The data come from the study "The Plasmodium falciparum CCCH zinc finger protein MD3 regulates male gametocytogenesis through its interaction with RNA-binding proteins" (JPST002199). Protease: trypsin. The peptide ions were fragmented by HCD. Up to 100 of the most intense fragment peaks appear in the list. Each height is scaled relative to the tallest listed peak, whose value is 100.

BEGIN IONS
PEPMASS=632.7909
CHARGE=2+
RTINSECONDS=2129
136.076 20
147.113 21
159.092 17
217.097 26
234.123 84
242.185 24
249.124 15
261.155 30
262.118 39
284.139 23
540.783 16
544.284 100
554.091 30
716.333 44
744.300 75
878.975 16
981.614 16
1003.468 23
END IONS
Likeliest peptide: NFTWGDPWNK
Assignment confidence: near certain
Calculated monoisotopic mass: 1263.5673 Da
Share of listed intensity explained: 64%
Backbone bonds with an ion: 5 of 9
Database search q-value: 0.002
Neutral mass: 1263.567 Da
Peak annotations: 544.284 is y4, 234.123 is a2, 716.333 is y6, 262.118 is b2, 261.155 is y2, 284.139 is int. PW, 1003.468 is y8, 147.113 is y1, 159.092 is Imm-W, 249.124 is int. FT